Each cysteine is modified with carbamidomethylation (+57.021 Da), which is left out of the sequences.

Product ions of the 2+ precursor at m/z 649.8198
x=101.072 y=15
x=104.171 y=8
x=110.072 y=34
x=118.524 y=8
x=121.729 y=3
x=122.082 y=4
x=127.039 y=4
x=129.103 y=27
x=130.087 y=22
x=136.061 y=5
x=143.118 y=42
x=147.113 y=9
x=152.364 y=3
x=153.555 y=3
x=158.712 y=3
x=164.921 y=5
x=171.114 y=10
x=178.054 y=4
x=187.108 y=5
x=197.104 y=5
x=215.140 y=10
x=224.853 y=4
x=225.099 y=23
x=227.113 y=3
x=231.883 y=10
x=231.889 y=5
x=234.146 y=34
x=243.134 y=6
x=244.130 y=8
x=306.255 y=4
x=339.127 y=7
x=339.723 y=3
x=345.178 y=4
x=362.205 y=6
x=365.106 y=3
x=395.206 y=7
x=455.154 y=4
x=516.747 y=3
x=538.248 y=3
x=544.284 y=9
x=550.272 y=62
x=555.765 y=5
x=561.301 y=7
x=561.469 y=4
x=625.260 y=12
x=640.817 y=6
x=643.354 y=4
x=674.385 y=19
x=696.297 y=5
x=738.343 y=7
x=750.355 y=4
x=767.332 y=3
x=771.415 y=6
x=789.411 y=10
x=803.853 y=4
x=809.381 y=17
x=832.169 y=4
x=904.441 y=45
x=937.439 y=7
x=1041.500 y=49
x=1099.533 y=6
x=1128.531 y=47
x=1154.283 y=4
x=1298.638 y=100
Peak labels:
147.113	y1 +K
234.146	y2 +S
362.205	y3 +Q
561.301	y5 +AQ
674.385	y6 +I
789.411	y7 +D
904.441	y8 +D
1041.500	y9 +H
1128.531	y10 +S
171.114	b2 +GI
395.206	b4 +SH
625.260	b6 +DD
738.343	b7 +I
809.381	b8 +A
937.439	b9 +Q
129.103	y1-H2O
130.087	y1-NH3
345.178	y3-NH3
555.765	y10-H2O^2
143.118	a2
640.817	precursor-H2O^2
1298.638	precursor
197.104	int. SH-CO
225.099	int. SH
455.154	int. SHDD
101.072	imm(Q)
110.072	imm(H)
ID: GISHDDIAQQSK
Posterior probability: 99%
PTMs: none
Intensity explained: 70%
Bond coverage: 10 of 11
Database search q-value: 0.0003
Protein: C3H1-type domain-containing protein (Zc3h7a, Q3UBH9)

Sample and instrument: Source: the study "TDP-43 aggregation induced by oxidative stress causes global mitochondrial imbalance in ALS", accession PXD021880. Sample origin: Mus musculus. The peptides come from proteins digested with trypsin. Run on Q Exactive HF. The software merged each recognised isotope cluster into one peak at charge 1.